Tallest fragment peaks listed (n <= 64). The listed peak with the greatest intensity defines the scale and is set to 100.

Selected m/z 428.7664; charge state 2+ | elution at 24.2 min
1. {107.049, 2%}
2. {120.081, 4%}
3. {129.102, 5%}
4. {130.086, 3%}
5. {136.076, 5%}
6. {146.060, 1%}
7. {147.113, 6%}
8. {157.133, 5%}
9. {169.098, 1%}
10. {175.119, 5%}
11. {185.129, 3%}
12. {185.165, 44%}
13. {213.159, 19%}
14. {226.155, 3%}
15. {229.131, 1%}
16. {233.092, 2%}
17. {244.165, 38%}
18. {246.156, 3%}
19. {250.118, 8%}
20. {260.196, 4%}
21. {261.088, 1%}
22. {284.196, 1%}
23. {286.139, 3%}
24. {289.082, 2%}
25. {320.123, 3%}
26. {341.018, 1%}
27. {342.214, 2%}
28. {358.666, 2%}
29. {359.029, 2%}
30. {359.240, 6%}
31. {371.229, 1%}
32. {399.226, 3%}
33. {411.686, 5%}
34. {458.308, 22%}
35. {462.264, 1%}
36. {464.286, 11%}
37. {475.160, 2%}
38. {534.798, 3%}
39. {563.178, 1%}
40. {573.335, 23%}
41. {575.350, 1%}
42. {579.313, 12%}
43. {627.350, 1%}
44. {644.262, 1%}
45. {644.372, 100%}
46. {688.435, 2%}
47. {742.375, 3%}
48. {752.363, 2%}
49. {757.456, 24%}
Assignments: 644.372 = y6, 185.165 = a2, 757.456 = y7, 573.335 = y5, 458.308 = y4, 213.159 = b2, 359.240 = y3, 175.119 = y1, 157.133 = LA-CO internal, 185.129 = LA internal, 399.226 = b4, 286.139 = ADV internal, 246.156 = y2, 342.214 = y3-NH3, 229.131 = y2-NH3, 284.196 = b3, 371.229 = a4, 627.350 = y6-NH3
Best hit: VLADVLAR
Confidence: almost certain
Molecular formula: C38H69N11O11; Calculated mass: 855.5178 Da; Backbone bonds with an ion: 7 of 7; Protein's organism: Akkermansia muciniphila; Neutral mass: 855.518 Da; Order not shown by the fragments: none

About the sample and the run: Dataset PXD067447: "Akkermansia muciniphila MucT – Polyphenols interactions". The sample material stems from Akkermansia muciniphila ATCC BAA-835. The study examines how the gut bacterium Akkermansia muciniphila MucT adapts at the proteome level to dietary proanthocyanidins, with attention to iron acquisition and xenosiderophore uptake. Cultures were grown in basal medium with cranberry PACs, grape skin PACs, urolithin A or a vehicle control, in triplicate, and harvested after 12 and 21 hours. Conditions of this sample: strain: MucT (ATCC BAA-835); material: cells; medium: basal medium; treatment: vehicle control; time: 21 h. Proteins were subjected to digestion with trypsin. Acquired on Orbitrap Exploris 480 with HCD.